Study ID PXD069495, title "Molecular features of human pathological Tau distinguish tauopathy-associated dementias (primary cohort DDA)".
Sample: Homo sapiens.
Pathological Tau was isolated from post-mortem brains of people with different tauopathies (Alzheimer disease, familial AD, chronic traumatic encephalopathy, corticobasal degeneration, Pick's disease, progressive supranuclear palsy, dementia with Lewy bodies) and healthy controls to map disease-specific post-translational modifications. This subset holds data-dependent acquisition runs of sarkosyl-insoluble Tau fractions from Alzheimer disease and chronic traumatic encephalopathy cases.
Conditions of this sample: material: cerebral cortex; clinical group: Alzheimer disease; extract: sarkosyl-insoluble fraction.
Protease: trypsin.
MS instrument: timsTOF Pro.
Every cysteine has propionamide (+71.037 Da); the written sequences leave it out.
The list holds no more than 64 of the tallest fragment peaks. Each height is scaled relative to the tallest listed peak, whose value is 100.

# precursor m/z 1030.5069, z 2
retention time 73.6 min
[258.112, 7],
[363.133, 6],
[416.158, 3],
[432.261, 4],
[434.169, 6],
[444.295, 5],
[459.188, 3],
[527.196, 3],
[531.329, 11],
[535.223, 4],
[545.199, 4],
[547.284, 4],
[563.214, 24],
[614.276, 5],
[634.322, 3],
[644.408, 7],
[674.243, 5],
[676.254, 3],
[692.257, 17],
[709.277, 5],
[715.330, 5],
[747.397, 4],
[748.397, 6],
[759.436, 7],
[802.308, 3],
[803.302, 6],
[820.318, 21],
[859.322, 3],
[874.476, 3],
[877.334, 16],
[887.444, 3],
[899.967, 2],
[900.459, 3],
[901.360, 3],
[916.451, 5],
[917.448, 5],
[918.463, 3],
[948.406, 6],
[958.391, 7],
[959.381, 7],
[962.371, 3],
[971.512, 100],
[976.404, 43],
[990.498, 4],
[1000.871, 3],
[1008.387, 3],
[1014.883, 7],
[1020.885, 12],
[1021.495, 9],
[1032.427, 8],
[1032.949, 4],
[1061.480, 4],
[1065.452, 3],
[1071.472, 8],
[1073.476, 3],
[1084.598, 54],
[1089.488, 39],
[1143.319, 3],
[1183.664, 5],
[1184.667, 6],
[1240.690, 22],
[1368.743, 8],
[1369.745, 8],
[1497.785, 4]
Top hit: SCTAEEQGVLPDDLSGVIR
Probability: 0.99
Precursor error: +4.9 ppm
Matched intensity: 77%
Backbone bonds with an ion: 14 of 18
Organism: Homo sapiens
Measured neutral mass: 2058.999 Da
Peptide ends: one end was not made by the enzyme
Peak identities:
[258.112, 7] n/a,
[363.133, 6] b3,
[416.158, 3] b4-18,
[432.261, 4] n/a,
[434.169, 6] b4,
[444.295, 5] y4,
[459.188, 3] n/a,
[527.196, 3] n/a,
[531.329, 11] y5,
[535.223, 4] n/a,
[545.199, 4] b5-18,
[547.284, 4] n/a,
[563.214, 24] b5,
[614.276, 5] n/a,
[634.322, 3] n/a,
[644.408, 7] y6,
[674.243, 5] b6-18,
[676.254, 3] n/a,
[692.257, 17] b6,
[709.277, 5] n/a,
[715.330, 5] n/a,
[747.397, 4] n/a,
[748.397, 6] n/a,
[759.436, 7] y7,
[802.308, 3] b7-18,
[803.302, 6] n/a,
[820.318, 21] b7,
[859.322, 3] b8-18,
[874.476, 3] y8,
[877.334, 16] b8,
[887.444, 3] n/a,
[899.967, 2] y17^2,
[900.459, 3] n/a,
[901.360, 3] n/a,
[916.451, 5] n/a,
[917.448, 5] n/a,
[918.463, 3] n/a,
[948.406, 6] a9,
[958.391, 7] b9-18,
[959.381, 7] b9-17,
[962.371, 3] n/a,
[971.512, 100] y9,
[976.404, 43] b9,
[990.498, 4] n/a,
[1000.871, 3] n/a,
[1008.387, 3] n/a,
[1014.883, 7] n/a,
[1020.885, 12] n/a,
[1021.495, 9] precursor-18^2,
[1032.427, 8] n/a,
[1032.949, 4] n/a,
[1061.480, 4] n/a,
[1065.452, 3] n/a,
[1071.472, 8] b10-18,
[1073.476, 3] n/a,
[1084.598, 54] y10,
[1089.488, 39] b10,
[1143.319, 3] n/a,
[1183.664, 5] y11,
[1184.667, 6] y11+i,
[1240.690, 22] y12,
[1368.743, 8] y13,
[1369.745, 8] y13+i,
[1497.785, 4] y14